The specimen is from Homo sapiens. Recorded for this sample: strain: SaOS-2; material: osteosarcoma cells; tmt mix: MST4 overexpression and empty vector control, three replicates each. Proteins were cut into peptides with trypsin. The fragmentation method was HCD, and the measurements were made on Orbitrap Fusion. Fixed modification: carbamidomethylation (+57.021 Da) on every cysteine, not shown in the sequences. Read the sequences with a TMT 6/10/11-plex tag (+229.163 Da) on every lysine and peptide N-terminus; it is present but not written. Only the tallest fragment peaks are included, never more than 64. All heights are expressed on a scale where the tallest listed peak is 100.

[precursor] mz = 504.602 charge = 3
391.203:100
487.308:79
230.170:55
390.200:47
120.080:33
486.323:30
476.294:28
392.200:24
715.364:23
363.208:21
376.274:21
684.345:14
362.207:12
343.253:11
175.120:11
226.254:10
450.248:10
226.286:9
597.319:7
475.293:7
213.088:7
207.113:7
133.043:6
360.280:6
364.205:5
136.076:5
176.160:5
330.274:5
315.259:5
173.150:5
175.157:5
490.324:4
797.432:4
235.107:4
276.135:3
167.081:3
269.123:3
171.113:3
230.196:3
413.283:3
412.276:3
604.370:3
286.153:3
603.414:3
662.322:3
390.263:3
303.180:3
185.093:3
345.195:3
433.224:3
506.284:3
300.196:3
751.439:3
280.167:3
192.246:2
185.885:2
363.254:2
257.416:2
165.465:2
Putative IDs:
1. LCPDISFFQR | 99%
Modified residues: only the fixed ones | Formula: C66[13C]4H107N16[15N]O18S | Explained intensity: 28% | Bond coverage: 7 of 9 | Stretches of unproven order: C2-D4
Identified fragments: y1 = 175.120 | y2 = 303.180 | y3 = 450.248 | y4 = 597.319 | y5 = 684.345 | y6 = 797.432 | b1 = 343.253 | b4 = 715.364 | y2-NH3 = 286.153 | y3-NH3 = 433.224 | a1 = 315.259 | a2 = 475.293 | imm(F) = 120.080 | imm(C(cam)) = 133.043 | tag ion = 230.170